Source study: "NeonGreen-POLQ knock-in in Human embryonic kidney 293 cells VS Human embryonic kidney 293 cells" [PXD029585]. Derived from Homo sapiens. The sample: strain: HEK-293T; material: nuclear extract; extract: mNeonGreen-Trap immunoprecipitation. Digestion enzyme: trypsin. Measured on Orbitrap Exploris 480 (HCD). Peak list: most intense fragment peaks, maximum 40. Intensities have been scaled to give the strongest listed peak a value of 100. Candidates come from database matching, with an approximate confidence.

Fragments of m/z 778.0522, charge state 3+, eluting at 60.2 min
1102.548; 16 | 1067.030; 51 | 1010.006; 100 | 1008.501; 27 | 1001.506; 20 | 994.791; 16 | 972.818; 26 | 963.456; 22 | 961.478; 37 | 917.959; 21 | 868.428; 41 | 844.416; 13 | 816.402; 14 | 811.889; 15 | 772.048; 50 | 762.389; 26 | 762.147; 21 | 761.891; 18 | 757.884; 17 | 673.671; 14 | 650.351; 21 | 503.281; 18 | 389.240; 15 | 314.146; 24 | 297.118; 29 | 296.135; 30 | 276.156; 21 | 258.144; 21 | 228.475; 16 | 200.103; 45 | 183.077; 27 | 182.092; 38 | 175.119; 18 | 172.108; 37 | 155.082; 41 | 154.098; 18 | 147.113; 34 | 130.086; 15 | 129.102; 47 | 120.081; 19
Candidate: QANPSVLERDVDTQEFNLEK
Probability: 99%
Modifications: none
Elemental formula: C99H158N28O37
Monoisotopic mass: 2331.1343 Da
Precursor mass error: +0.2 ppm
Cleavages seen: 13 of 19
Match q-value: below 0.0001
Measured neutral mass: 2331.135 Da
Peak annotations:
1102.548; 16 = y_19++ | 1067.030; 51 = y_18++ | 1010.006; 100 = y_17++ | 1008.501; 27 = y_8 | 1001.506; 20 = ? | 994.791; 16 = ? | 972.818; 26 = ? | 963.456; 22 = b_17-H2O++ | 961.478; 37 = y_16++ | 917.959; 21 = y_15++ | 868.428; 41 = y_14++ | 844.416; 13 = ? | 816.402; 14 = ? | 811.889; 15 = y_13++ | 772.048; 50 = p-H2O+++ | 762.389; 26 = ? | 762.147; 21 = ? | 761.891; 18 = ? | 757.884; 17 = ? | 673.671; 14 = y_17+++ | 650.351; 21 = y_5 | 503.281; 18 = y_4 | 389.240; 15 = y_3 | 314.146; 24 = b_3 | 297.118; 29 = b_3-NH3 | 296.135; 30 = b_3-H2O | 276.156; 21 = y_2 | 258.144; 21 = y_2-H2O | 228.475; 16 = ? | 200.103; 45 = b_2 | 183.077; 27 = b_2-NH3 | 182.092; 38 = b_2-H2O | 175.119; 18 = ? | 172.108; 37 = a_2 | 155.082; 41 = ? | 154.098; 18 = ? | 147.113; 34 = y_1 | 130.086; 15 = y_1-NH3 | 129.102; 47 = y_1-H2O | 120.081; 19 = F immonium